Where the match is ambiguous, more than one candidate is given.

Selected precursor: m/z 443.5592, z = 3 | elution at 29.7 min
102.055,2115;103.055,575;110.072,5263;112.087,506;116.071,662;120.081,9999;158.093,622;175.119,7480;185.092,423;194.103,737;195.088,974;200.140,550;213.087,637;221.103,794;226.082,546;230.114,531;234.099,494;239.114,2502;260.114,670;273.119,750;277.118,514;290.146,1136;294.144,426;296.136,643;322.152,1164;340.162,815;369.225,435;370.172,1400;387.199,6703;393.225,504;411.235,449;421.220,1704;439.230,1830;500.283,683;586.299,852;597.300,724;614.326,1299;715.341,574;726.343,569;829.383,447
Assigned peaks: 175.12 (y1 +R), 290.15 (y2 +D), 387.20 (y3 +P), 194.10 (y3++), 500.28 (y4 +L), 614.33 (y5 +N), 239.11 (b2 +HT), 340.16 (b3 +T), 439.23 (b4 +V), 586.30 (b5 +F), 715.34 (b6 +E), 829.38 (b7 +N), 158.09 (y1-NH3), 273.12 (y2-NH3), 370.17 (y3-NH3), 597.30 (y5-NH3), 726.34 (y6-NH3), 221.10 (b2-H2O), 322.15 (b3-H2O), 421.22 (b4-H2O), 411.24 (a4), 185.09 (internal PD-CO), 213.09 (internal PD), 277.12 (internal FE), 102.06 (Imm-E), 110.07 (Imm-H), 112.09 (Imm-R-NH3), 120.08 (Imm-F)
Proposed sequence: HTTVFENLPDR
ID confidence: high
Competing matches: nothing close
Mods: none
Calculated monoisotopic mass: 1327.6521 Da
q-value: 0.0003
Protein: Transferrin (TF, F6PKE1)
Residues the ladder does not order: H1-T2

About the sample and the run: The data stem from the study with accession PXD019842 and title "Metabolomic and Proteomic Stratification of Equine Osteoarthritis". Origin (species): Equus caballus. Experimental condition: material: synovial fluid; extract: native (no depletion). The proteins were cleaved with trypsin. The experiment used Q Exactive as its mass spectrometer.